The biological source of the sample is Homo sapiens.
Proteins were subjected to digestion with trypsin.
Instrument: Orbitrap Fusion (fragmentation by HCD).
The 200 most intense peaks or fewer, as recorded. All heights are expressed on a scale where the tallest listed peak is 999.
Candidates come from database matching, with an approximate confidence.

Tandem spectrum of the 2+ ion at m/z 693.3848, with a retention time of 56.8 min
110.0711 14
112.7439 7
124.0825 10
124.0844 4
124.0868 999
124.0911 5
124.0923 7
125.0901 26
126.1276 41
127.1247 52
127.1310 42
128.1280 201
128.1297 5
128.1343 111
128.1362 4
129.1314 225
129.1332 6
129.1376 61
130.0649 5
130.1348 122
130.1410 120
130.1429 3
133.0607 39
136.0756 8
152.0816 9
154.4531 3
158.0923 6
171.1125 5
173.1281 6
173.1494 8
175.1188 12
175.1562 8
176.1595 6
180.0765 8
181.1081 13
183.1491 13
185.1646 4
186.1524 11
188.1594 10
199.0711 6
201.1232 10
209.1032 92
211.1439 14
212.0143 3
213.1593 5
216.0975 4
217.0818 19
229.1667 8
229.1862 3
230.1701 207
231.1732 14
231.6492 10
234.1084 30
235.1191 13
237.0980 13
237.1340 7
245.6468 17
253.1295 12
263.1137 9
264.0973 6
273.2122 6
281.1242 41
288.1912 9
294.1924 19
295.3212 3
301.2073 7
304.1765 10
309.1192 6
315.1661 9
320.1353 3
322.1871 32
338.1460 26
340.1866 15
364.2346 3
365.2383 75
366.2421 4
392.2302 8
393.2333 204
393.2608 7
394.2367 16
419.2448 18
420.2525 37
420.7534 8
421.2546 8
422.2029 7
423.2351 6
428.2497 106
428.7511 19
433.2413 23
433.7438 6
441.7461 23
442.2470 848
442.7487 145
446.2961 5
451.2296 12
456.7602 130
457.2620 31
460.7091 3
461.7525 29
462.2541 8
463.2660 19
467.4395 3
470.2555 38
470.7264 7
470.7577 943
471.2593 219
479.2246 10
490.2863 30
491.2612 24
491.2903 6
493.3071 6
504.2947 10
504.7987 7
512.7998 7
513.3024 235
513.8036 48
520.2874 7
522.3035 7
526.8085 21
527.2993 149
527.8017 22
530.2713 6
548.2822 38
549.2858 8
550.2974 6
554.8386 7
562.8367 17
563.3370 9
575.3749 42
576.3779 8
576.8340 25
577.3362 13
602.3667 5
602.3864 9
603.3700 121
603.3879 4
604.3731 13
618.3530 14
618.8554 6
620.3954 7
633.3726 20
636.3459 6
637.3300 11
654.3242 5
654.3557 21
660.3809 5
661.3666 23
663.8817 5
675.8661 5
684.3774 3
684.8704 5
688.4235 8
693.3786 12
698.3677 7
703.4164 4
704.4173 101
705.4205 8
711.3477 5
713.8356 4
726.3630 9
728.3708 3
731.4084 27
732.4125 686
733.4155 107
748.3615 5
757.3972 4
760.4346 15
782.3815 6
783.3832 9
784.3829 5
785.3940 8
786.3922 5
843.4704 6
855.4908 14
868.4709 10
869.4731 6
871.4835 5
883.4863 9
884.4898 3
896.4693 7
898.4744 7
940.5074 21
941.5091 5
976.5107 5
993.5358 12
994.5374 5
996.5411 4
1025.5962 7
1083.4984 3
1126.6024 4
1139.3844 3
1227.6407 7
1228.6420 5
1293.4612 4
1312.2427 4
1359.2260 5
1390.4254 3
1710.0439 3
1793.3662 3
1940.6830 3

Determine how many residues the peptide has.
The peptide has 10 residues.

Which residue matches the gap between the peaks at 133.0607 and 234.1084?
A residue mass of 101.0477, that of threonine (T), matches the observed gap of 101.0477.

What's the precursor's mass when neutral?
Using (m/z − 1.00728) × 2, the mass is 1384.755 Da.

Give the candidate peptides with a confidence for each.
[TMT6plex]-YPIEHGIITN, probability 99%

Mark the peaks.
110.07: immonium H | 126.13: tag reporter | 127.12: tag reporter | 127.13: tag reporter | 128.13: tag reporter | 128.13: tag reporter | 128.13: tag reporter | 128.14: tag reporter | 129.13: tag reporter | 129.13: tag reporter | 129.14: tag reporter | 130.13: tag reporter | 130.14: tag reporter | 130.14: tag reporter | 133.06: y1 | 136.08: immonium Y | 216.10: y2-H2O | 217.08: y2-NH3 | 230.17: whole tag | 231.17: whole tag M+1 | 234.11: y2 | 340.19: internal PIE | 365.24: a1 | 366.24: a1 M+1 | 393.23: b1 | 394.24: b1 M+1 | 421.25: internal HGII | 490.29: b2 | 491.29: b2 M+1 | 520.29: b7(2+) | 575.37: a3 | 576.38: a3 M+1 | 576.83: b8(2+) | 577.34: b8(2+) M+1 | 603.37: b3 | 604.37: b3 M+1 | 618.35: b9-H2O(2+) | 618.86: b9-H2O(2+) M+1 | 636.35: y6-H2O | 637.33: y6-NH3 | 654.36: y6 | 684.38: precursor-H2O(2+) | 684.87: precursor-NH3(2+) | 693.38: precursor(2+) | 704.42: a4 | 705.42: a4 M+1 | 732.41: b4 | 733.42: b4 M+1 | 976.51: y9-NH3 | 993.54: y9 | 994.54: y9 M+1

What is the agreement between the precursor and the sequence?
The theoretical value, m/z 693.3850, yields a relative error of -0.2 ppm.

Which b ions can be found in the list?
b1, b2, b3, b4, b7 and b8.